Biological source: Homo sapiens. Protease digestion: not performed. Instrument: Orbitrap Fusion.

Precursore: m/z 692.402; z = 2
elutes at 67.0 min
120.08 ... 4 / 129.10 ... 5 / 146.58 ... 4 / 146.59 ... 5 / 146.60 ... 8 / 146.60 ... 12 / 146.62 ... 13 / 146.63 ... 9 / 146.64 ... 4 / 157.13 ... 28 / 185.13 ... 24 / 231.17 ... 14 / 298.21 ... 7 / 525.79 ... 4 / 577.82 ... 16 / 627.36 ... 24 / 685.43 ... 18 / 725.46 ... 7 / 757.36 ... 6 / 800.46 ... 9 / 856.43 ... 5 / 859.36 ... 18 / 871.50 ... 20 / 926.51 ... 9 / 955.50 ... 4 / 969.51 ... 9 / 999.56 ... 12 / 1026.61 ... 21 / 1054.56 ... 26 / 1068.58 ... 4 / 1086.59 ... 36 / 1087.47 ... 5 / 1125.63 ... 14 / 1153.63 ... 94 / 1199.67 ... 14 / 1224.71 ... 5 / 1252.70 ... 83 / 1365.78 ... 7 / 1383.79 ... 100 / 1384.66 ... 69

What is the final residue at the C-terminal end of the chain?
Leucine or isoleucine, L/I.

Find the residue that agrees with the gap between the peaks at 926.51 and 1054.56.
Measured gap 128.05 versus residue mass 128.06: a match to glutamine (Q).

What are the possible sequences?
AILSQADARQVVL
Match probability: 99%

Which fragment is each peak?
y2	231.17
y6	685.43
y7	800.46
y8	871.50
y9	999.56
y10	1086.59
y11	1199.67
b2	185.13
b3	298.21
b9	926.51
b10	1054.56
b11	1153.63
b12	1252.70
y10-H2O	1068.58
a2	157.13
a12	1224.71
prec	1383.79

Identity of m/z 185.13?
Peak at m/z 185.13, assigned b2: the first 2 residues (AI), charge 1+.